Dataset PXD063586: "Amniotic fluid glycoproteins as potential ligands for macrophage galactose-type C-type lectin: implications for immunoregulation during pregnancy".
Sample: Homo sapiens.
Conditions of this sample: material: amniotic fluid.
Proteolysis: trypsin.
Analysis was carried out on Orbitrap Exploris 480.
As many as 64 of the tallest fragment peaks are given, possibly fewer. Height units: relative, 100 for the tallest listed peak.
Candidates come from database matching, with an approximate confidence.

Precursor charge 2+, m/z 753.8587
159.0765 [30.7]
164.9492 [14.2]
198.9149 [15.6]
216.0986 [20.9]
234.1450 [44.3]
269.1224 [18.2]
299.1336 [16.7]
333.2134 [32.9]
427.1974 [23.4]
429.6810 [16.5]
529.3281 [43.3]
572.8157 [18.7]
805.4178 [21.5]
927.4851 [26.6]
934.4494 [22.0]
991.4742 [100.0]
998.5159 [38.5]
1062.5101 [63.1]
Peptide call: SAGTQAGEEM[Oxidation]PVVSK
Confidence in the match: 99%
Theoretical neutral mass: 1505.7032 Da
Error: -0.2 ppm
Cleavages seen: 9 of 14
Protein's organism: Homo sapiens
Neutral mass: 1505.703 Da
Order not shown by the fragments: S1-A2, T4-Q5, E9-M10, P11-V12, S14-K15
Assignments: 234.15 [y2], 333.21 [y3], 529.33 [y5], 805.42 [y7], 934.45 [y8], 991.47 [y9], 1062.51 [y10], 159.08 [b2], 216.10 [b3], 998.52 [y10-CH4SO], 299.13 [b4-H2O], 427.20 [b5-H2O]